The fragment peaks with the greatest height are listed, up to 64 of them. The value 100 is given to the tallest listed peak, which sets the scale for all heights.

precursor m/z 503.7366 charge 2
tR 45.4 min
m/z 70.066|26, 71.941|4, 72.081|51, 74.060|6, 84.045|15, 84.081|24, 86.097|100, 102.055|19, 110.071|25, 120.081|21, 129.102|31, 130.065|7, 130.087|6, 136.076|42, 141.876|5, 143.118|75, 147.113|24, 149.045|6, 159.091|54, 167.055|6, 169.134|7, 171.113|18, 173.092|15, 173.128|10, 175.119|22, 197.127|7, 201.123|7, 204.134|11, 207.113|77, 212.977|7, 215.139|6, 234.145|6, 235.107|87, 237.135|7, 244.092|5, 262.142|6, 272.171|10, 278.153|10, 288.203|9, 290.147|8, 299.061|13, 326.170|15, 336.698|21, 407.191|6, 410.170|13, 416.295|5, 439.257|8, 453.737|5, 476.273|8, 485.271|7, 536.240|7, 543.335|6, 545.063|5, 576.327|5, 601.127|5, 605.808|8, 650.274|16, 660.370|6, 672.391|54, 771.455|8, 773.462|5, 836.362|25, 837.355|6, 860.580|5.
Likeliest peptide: GLWNEEMK (very strong, 99%)
Modifications: none
Molecular formula: C44H67N11O14S
Theoretical neutral mass: 1005.4590 Da
Error: -0.3 ppm
Explained intensity: 39%
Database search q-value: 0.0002
Protein match: Ribonucleoside-diphosphate reductase (RRM1, F1MSF1)
Position in protein: 649-656
Order not fixed by the main ion series: G1-L2
Interpreted peaks:
84.05 immonium E-H2O
84.08 immonium K-NH3
86.10 immonium L/I
102.06 immonium E
129.10 y1-H2O
130.09 y1-NH3
143.12 a2
147.11 y1
159.09 immonium W
171.11 b2
278.15 y2
407.19 y3
410.17 y6-NH3(2+)
536.24 y4
650.27 y5
836.36 y6

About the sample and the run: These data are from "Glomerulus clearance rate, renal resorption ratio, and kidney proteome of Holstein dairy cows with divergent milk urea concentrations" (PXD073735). Sampled organism(s): Bos taurus. Experimental condition: strain: German Holstein; material: kidney cortex and medulla; medium: total mixed ration, 15% crude protein. Proteins were subjected to digestion with trypsin. Data were collected on Q Exactive HF.